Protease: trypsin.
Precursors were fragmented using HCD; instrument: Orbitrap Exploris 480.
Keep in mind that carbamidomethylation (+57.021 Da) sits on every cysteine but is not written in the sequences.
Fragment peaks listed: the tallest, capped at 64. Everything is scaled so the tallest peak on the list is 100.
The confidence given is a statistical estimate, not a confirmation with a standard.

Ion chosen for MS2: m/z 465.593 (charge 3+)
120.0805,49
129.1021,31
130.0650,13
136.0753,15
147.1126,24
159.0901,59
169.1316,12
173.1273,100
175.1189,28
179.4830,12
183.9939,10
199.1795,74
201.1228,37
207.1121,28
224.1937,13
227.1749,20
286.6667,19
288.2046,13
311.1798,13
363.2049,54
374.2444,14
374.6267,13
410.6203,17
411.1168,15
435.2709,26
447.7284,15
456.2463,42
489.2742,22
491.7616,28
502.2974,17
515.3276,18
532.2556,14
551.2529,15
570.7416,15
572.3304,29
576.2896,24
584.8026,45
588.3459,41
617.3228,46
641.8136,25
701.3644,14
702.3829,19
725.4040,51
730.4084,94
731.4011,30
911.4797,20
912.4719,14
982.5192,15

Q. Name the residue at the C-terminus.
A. Arginine [R].

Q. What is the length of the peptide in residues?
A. Residue count: 11.

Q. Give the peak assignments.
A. [(175.12, "y1 +R"), (489.27, "y4 +VNT"), (588.35, "y5 +V"), (725.40, "y6 +H"), (363.20, "y6++"), (911.48, "y7 +W"), (456.25, "y7++"), (982.52, "y8 +A"), (491.76, "y8++"), (584.80, "y9++ +W"), (227.17, "b2 +IL"), (447.73, "y7-NH3++"), (576.29, "y9-NH3++"), (199.18, "a2"), (159.09, "Imm-W")]

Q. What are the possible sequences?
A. ILWAWHVVNTR, 99%

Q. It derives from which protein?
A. SET domain-containing protein (set-29, Q9BPP1), residues 156 to 166.

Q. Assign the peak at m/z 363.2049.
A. m/z 363.2049 corresponds to y6++, i.e. the last 6 residues (HVVNTR), charge 2+.

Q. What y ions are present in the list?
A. y1, y4, y5, y6, y7, y8 and y9.

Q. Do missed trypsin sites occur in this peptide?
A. Count: 0.